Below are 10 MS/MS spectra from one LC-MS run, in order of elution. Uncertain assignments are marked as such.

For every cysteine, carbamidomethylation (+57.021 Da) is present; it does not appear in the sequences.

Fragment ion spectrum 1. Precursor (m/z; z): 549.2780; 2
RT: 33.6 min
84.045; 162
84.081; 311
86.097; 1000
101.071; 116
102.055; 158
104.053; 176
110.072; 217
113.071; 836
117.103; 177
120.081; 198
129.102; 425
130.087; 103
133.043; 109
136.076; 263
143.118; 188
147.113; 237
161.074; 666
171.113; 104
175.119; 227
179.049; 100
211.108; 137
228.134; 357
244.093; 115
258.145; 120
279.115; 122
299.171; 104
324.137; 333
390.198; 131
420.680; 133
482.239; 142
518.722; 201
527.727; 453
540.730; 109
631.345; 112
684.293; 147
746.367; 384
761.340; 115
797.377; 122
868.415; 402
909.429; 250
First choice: VQALSDSGYR isolated at M+2 (high)
Mods: none
Intensity explained: 33%
Cleavages seen: 5 of 9
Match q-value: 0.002
Protein match: UTP--glucose-1-phosphate uridylyltransferase (GL50803_0029307, A8BJJ7)
Position in protein: 48-57
Peak assignments:
ion	m/z
imm L/I	86.10
y8	868.42
b2	228.13
imm Y	136.08
y1	175.12
imm Q-NH3	84.05
y6	684.29
y4	482.24
b2-NH3	211.11
y7	797.38
imm Q	101.07
b3	299.17

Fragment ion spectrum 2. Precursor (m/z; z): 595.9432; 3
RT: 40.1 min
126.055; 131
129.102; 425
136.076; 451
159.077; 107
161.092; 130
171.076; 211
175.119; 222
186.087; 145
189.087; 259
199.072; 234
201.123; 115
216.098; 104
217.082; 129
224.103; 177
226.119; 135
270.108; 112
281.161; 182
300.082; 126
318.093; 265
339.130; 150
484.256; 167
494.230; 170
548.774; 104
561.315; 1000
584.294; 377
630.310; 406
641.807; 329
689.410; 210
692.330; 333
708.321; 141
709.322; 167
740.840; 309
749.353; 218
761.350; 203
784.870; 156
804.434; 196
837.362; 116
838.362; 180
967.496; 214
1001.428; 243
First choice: ESANTDAEYDKPAAFR isolated at M+1 (high)
Mods: none
Intensity explained: 61%
Cleavages seen: 11 of 15
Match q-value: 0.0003
Protein match: FHA domain-containing protein (GL50803_0023017, A8BGL0)
Position in protein: 29-44
Peak assignments:
ion	m/z
y5	561.32
imm Y	136.08
y10^2	584.29
y12^2	692.33
y11^2	641.81
y13-NH3^2	740.84
a2	189.09
b2-H2O	199.07
y1	175.12
y13^2	749.35
y8	967.50
y6	689.41
y7	804.43
y5^2	281.16
y8^2	484.26
y14^2	784.87
internal AN	186.09
b2	217.08
b3-H2O	270.11
internal SA	159.08
internal NT	216.10
y9^2	548.77

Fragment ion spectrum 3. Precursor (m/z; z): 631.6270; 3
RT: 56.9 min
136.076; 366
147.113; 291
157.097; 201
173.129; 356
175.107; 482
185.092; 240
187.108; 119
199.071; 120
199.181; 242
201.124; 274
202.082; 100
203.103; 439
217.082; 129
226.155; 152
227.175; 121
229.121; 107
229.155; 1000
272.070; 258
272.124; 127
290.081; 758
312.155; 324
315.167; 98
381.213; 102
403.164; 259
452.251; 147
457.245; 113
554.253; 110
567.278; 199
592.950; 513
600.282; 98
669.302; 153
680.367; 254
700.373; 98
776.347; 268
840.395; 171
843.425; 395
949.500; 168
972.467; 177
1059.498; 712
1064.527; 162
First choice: DPKDVTEDEYKDFYK isolated at M+1 (fairly high)
Mods: none
Intensity explained: 22%
Cleavages seen: 8 of 14
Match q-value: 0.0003
Protein match: Heat shock protein 90 (GL50803_0098054, A0A644F9H9)
Position in protein: 278-292
Peak assignments:
ion	m/z
y14^3	592.95
imm Y	136.08
y1	147.11
y12^2	776.35
a2	185.09
y13^2	840.40
y10^2	669.30
y3	457.25
y8^2	554.25
y5	700.37

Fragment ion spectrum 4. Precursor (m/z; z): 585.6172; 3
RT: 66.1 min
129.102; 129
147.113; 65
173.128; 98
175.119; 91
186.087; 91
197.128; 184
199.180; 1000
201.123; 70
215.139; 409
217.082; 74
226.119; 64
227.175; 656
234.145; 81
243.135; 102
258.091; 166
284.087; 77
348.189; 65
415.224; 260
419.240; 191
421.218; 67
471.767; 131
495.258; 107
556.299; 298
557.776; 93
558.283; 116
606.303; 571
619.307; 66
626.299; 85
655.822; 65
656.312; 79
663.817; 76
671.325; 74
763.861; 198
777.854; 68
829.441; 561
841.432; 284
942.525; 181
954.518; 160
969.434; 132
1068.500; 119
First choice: ELANDPCLGLDHPFR isolated at M+1 (high)
Mods: only the fixed ones
Intensity explained: 34%
Cleavages seen: 10 of 14
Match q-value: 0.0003
Protein match: Kinesin-3 (GL50803_00102101, A8B4Z7)
Position in protein: 759-773
Peak assignments:
ion	m/z
y10^2	606.30
a2	215.14
y4	556.30
y7	841.43
y3	419.24
y8	954.52
b2	243.14
y9^2	557.78
y1	175.12
internal PCLGLD	656.31
y11^2	663.82
y5	671.33
y7^2	421.22

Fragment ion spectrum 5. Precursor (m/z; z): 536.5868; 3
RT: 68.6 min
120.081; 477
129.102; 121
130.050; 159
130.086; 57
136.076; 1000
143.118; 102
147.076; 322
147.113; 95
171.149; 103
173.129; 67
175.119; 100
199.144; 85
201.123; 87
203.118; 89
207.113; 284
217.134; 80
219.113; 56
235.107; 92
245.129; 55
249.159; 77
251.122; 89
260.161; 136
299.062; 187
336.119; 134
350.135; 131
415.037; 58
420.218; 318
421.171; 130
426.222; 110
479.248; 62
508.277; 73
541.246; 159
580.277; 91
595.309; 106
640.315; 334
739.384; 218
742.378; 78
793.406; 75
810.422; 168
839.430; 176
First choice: N(+0.98)GYISDFAVVDNHR (fairly high)
Mods: deamidation on N1
Intensity explained: 55%
Cleavages seen: 9 of 13
Protein match: Ribosomal protein S15A (GL50803_0015228, E2RU77)
Position in protein: 44-57
Peak assignments:
ion	m/z
imm Y	136.08
imm F	120.08
y5	640.32
y6	739.38
y7	810.42
y4	541.25
b3	336.12
internal SDF	350.14
internal SDFA	421.17
y3	426.22
internal VV-CO	171.15
y1	175.12
y10^2	580.28
internal IS	201.12
internal VV	199.14
internal IS-CO	173.13
y8^2	479.25
internal FA	219.11

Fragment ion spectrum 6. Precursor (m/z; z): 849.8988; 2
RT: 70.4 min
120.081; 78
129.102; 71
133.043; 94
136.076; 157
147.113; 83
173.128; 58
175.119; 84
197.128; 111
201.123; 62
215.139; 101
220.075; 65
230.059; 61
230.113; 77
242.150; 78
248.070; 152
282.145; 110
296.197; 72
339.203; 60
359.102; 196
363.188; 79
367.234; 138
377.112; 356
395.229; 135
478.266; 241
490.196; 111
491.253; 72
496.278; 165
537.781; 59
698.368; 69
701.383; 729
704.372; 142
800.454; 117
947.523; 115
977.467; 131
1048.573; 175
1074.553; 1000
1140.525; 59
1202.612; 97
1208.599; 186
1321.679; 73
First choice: CSELCTFVPIQSEK isolated at M+1 (high)
Mods: only the fixed ones
Intensity explained: 50%
Cleavages seen: 9 of 13
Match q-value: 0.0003
Protein match: Uncharacterized protein (GL50803_0014475, A8BYU8)
Position in protein: 1063-1076
Peak assignments:
ion	m/z
y6	701.38
b3	377.11
b3-H2O	359.10
y10	1208.60
y9	1048.57
b2	248.07
y7	800.45
y8	947.52
b4	490.20
internal VP	197.13
a1	133.04
y1	147.11
y3	363.19
imm F	120.08
internal IQ	242.15
y11	1321.68
y1-H2O	129.10
a2	220.08
b2-H2O	230.06
internal PIQ	339.20

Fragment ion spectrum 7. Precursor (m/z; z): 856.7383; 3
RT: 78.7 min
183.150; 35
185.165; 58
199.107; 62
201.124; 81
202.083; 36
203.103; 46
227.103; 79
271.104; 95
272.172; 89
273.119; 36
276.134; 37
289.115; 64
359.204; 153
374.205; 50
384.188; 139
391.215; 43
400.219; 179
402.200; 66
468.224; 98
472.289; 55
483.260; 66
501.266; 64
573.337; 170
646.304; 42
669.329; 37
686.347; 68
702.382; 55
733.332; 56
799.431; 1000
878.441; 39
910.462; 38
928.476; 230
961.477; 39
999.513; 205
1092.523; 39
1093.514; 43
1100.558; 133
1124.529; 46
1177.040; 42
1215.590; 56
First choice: SGGSIVNAFQYNNDTAEPETLSPR isolated at M+1 (high)
Mods: none
Intensity explained: 86%
Cleavages seen: 17 of 23
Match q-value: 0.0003
Protein match: Uncharacterized protein (GL50803_0016504, A8BA54)
Position in protein: 325-348
Peak assignments:
ion	m/z
y7	799.43
y8	928.48
y9	999.51
y7^2	400.22
y5	573.34
y3	359.20
b5-H2O	384.19
y10	1100.56
b4-H2O	271.10
y2	272.17
internal SI	201.12
internal EP	227.10
b8	686.35
b5	402.20
b6-H2O	483.26
b6	501.27
b4	289.12
internal EP-CO	199.11
y11	1215.59
y4	472.29
y6	702.38
a5	374.21
b11	1124.53
y7-H2O^2	391.22
b10	961.48
y8-H2O	910.46
internal FQ	276.13
b3	202.08

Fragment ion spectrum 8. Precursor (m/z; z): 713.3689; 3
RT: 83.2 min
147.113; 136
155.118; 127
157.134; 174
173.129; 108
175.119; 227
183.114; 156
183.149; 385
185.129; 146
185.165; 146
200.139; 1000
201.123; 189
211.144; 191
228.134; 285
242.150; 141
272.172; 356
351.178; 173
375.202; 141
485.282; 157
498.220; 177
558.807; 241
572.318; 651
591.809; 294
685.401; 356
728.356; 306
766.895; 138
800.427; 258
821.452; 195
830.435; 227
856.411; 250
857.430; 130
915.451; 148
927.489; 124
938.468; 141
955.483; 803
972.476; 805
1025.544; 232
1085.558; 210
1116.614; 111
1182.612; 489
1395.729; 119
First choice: NIFMVHGGVPLGDDLSNVPR isolated at M+1 (high)
Mods: none
Intensity explained: 77%
Cleavages seen: 15 of 19
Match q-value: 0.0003
Protein match: Serine/threonine protein phosphatase 7 (GL50803_007588, A8BSI3)
Position in protein: 209-228
Peak assignments:
ion	m/z
a2	200.14
y9	972.48
b9	955.48
y5	572.32
y11	1182.61
internal PL-CO	183.15
y2	272.17
y6	685.40
y11^2	591.81
b2	228.13
y7	800.43
b8	856.41
y1	175.12
y10	1085.56
internal PL	211.14
internal LS	201.12
internal PLGDD	498.22
internal VHGG	351.18
y4	485.28
internal LS-H2O	183.11
y8	915.45
b3	375.20
y15^2	766.90
a9	927.49
y14	1395.73
internal LS-CO	173.13

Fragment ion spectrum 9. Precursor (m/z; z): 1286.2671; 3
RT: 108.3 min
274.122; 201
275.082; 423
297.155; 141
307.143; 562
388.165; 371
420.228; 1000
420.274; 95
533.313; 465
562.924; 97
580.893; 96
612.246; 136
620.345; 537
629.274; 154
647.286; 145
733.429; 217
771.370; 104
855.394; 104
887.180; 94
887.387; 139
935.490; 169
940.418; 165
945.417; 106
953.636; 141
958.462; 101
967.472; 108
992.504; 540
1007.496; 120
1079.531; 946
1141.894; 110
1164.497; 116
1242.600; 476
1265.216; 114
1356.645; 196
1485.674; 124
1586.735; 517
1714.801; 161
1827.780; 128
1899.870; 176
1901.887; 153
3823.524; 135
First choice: NCIGTTPNVLADEDITELGQQTENYSGSDLSILCK isolated at M+1 (fairly high); or NCIGTTPN(+0.98)VLADEDITELGQQTENYSGSDLSILCK (very low)
The extra dalton could be deamidation or an isotope peak.
Mods: only the fixed ones
Intensity explained: 76%
Cleavages seen: 17 of 34
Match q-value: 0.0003
Protein match: Vacuolar protein sorting 4a (GL50803_00101906, E2RU40)
Position in protein: 333-367
Peak assignments (best match):
ion	m/z
y3	420.23
y10	1079.53
y2	307.14
y9	992.50
y5	620.35
y14	1586.74
y11	1242.60
y4	533.31
b2	275.08
b3	388.17
y6	733.43
internal CI	274.12
y12	1356.65
y17	1899.87
y8	935.49
b9-NH3	940.42
b16	1714.80
b6-H2O	629.27
b6	647.29
y13	1485.67

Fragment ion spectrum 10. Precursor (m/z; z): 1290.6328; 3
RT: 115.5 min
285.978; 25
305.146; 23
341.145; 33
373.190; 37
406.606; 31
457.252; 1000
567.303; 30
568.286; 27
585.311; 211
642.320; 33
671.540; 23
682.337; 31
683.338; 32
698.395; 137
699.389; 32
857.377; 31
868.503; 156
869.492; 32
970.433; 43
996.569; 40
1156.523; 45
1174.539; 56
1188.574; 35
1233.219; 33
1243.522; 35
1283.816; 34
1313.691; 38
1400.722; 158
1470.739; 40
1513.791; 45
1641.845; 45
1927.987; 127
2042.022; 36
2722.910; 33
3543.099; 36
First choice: VICLGNSN(+0.98)GAWSPENILDPTSGAISSTEQGLLQPGQR isolated at M+2 (medium); or VICLGN(+0.98)SNGAWSPENILDPTSGAISSTEQGLLQPGQR isolated at M+2 (very low)
Protein match: H(+)-transporting two-sector ATPase (GL50803_007532, A8BYU1)
Position in protein: 410-446
Peak assignments (best match):
ion	m/z
y4	457.25
y5	585.31
y13	1400.72
y8	868.50
y6	698.40
y14	1513.79
y16	1641.85
b11-NH3	1156.52
b10-NH3	970.43
y9	996.57
y12	1313.69
b3	373.19
y20	2042.02
b12-NH3	1243.52
internal PEN	341.15
internal PENILD iso1	683.34
internal PENILD	682.34
y5-NH3	568.29

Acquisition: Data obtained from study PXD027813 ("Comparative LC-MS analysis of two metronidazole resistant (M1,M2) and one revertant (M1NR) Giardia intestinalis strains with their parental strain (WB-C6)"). Species sampled: Giardia lamblia ATCC 50803. Trophozoites grown to 80% confluence in TYI-S-33, PBS-washed pellets lysed in octyl glucopyranoside/6 M urea, reduced, alkylated, on-filter trypsin digest; label-free 150 min C18 reversed-phase gradient on Q Exactive Plus Orbitrap. enzyme=trypsin. Mass spectrometer Q Exactive Plus, fragmentation HCD.